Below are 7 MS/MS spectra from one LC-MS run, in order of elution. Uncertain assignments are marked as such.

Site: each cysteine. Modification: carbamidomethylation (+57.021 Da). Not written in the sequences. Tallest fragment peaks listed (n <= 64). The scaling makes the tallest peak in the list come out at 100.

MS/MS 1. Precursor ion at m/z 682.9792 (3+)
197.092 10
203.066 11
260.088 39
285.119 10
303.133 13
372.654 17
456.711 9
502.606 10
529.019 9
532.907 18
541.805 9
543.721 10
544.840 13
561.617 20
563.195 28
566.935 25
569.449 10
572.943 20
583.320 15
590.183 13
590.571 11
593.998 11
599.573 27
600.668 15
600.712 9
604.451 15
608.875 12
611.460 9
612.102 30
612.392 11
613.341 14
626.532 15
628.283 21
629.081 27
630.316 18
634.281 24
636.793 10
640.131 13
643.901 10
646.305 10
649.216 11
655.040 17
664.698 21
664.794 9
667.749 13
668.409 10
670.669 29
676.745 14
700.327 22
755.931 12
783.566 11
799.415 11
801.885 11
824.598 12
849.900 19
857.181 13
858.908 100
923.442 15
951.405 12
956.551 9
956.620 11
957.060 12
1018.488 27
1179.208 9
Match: SDGAPASDSKPGSSEAAPSSK[GG] (60%) / something unlisted (40%)
Matched peaks:
630.316 → y12 2+
858.908 → y17 2+
203.066 → b2
260.088 → b3
849.900 → y17-H2O 2+

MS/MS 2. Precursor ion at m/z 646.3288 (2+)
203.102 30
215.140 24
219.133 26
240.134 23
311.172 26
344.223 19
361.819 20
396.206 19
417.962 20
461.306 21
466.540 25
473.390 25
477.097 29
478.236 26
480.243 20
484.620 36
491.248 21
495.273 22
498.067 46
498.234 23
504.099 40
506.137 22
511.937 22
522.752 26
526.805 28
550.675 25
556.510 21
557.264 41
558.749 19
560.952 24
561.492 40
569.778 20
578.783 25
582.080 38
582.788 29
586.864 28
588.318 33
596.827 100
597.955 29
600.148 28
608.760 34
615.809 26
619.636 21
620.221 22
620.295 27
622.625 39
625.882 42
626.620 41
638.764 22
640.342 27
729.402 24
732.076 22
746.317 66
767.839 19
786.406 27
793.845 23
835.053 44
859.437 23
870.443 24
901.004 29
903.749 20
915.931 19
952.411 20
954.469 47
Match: LTNSK[GG]QGETTV (90%)
Theoretical neutral mass: 1290.6416 Da
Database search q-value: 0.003
Residues whose order the peaks leave open: L1-T2, N3-Q6, G7-T9, T10-V11
Matched peaks:
219.133 → y2
215.140 → b2
786.406 → b6
311.172 → b3-H2O
640.342 → b5-H2O
954.469 → b8-H2O
478.236 → b8-NH3 2+
578.783 → b10-H2O 2+

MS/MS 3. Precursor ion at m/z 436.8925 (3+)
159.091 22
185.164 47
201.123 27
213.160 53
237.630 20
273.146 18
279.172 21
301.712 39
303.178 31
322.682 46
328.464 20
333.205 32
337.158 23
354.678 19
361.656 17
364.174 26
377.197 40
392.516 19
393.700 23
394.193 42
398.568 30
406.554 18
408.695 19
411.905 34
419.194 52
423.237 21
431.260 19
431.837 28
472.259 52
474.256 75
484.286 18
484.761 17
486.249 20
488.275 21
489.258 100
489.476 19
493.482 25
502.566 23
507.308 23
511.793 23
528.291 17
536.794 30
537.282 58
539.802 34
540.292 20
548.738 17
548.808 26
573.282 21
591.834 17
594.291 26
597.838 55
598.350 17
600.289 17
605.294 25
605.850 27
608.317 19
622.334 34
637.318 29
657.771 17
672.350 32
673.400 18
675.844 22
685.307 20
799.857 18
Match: CGK[GG]IVYPTEK (90%)
Theoretical neutral mass: 1307.6544 Da
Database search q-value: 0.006
Residues whose order the peaks leave open: C1-I4, T8-K10
Matched peaks:
377.197 → y3
474.256 → y4
237.630 → y4 2+
637.318 → y5
573.282 → b4
672.350 → b5

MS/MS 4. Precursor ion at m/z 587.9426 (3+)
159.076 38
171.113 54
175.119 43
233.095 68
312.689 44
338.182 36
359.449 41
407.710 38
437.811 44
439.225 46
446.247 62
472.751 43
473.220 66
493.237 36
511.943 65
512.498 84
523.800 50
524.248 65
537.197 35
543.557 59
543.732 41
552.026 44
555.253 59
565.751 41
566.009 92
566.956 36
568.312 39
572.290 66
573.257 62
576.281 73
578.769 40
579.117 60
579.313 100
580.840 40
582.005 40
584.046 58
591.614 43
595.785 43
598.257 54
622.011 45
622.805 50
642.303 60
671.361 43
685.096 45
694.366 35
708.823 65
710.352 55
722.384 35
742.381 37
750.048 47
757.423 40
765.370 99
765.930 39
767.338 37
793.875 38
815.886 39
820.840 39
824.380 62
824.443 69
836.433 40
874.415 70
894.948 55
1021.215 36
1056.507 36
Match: MTITEQK[GG]YEGEYR (90%)
Theoretical neutral mass: 1760.8039 Da
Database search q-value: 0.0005
Residues whose order the peaks leave open: T4-E9, G10-E11
Matched peaks:
175.119 → y1
338.182 → y2
524.248 → y4
708.823 → y10 2+
765.370 → y11 2+
815.886 → y12 2+
233.095 → b2

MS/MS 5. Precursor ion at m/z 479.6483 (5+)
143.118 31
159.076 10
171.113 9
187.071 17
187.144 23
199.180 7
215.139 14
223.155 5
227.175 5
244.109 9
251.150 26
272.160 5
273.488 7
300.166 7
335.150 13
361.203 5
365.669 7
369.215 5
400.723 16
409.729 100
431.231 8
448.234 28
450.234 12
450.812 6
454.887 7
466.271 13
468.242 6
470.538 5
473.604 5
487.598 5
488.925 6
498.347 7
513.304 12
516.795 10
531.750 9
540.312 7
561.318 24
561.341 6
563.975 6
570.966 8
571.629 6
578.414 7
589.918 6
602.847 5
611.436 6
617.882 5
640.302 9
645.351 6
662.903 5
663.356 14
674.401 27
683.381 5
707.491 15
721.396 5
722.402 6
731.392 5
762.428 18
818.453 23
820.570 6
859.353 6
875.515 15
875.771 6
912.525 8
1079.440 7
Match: AVDEK[GG]GWEYGITIPPDHKPK (90%)
Theoretical neutral mass: 2393.2016 Da
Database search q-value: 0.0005
Residues whose order the peaks leave open: A1-V2, D3-E8, Y9-I11, P15-K20
Matched peaks:
721.396 → y6
361.203 → y6 2+
818.453 → y7
409.729 → y7 2+
273.488 → y7 3+
466.271 → y8 2+
516.795 → y9 2+
683.381 → y12 2+
171.113 → b2
400.723 → y7-H2O 2+
143.118 → a2
272.160 → internal GIT

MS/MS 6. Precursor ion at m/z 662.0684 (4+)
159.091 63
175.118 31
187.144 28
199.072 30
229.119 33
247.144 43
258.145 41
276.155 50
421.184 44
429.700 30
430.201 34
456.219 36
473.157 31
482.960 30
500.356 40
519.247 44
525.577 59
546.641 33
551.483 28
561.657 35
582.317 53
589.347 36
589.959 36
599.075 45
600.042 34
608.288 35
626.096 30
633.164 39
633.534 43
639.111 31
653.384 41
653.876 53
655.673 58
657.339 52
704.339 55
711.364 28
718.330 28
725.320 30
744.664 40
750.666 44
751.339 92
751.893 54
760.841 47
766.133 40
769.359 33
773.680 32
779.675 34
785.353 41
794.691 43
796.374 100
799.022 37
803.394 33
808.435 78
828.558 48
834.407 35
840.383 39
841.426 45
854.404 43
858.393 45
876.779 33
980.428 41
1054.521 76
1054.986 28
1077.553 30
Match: FVIHCNSPVWGADK[GG]CEELLEK (55%) / FVIHCNSPVWGADKCEELLEK[GG] (5%) / something unlisted (40%)
Positional isomers that this scan does not fully resolve.
Matched peaks, assuming the first:
276.155 → y2
796.374 → y12 2+
247.144 → b2
858.393 → b7
429.700 → b7 2+
1054.521 → b9
258.145 → y2-H2O
840.383 → b7-H2O
421.184 → b7-NH3 2+
519.247 → b9-NH3 2+
854.404 → b14-H2O 2+
159.091 → immonium W

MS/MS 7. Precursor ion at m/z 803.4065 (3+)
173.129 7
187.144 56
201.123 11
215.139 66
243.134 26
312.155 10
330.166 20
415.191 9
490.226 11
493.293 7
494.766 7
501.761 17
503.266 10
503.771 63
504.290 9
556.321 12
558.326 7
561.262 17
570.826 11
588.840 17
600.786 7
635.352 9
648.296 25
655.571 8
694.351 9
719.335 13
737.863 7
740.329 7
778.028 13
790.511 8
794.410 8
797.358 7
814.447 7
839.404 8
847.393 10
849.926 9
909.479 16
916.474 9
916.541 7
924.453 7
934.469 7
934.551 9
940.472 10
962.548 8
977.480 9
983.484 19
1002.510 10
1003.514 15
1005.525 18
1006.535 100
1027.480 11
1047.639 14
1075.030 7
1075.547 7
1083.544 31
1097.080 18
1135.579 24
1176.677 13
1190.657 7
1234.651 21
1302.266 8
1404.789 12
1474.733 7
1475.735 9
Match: LESLSYQLSGLQK[GG]QASAAEDR (99%)
Theoretical neutral mass: 2407.1979 Da
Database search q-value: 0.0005
Residues whose order the peaks leave open: L1-E2, S5-Q7, G10-K13, A18-R21
Matched peaks:
490.226 → y4
561.262 → y5
648.296 → y6
719.335 → y7
847.393 → y8
694.351 → y12 2+
1474.733 → y13
737.863 → y13 2+
794.410 → y14 2+
983.484 → y17 2+
1083.544 → y19 2+
243.134 → b2
330.166 → b3
415.191 → y8-H2O 2+
600.786 → y10-NH3 2+
849.926 → y15-NH3 2+
1075.030 → y19-NH3 2+
312.155 → b3-H2O
916.474 → b8-H2O
1003.514 → b9-H2O
215.139 → a2
1475.735 → y13 13C

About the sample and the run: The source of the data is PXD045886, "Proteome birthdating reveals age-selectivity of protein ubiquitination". Sampled organism(s): Homo sapiens. The study develops proteome birthdating, which barcodes proteins by their time of synthesis with NeuCode isotopic lysine labels, to measure turnover and the age distribution of ubiquitinated proteins in human cells. These two runs are vehicle (DMSO) treated replicates. Cell lysis in urea, trypsin or Lys-C digestion (S-Trap), optional Ke-GG antibody enrichment of ubiquitin remnant peptides or high-pH StageTip fractionation; nanoLC C18 120 min gradient on Orbitrap Fusion Lumos, DDA with 500K MS1 for NeuCode quantification. The sample: treatment: vehicle (DMSO). Proteins were subjected to digestion with trypsin. Instrument = Orbitrap Fusion Lumos; fragmentation = HCD.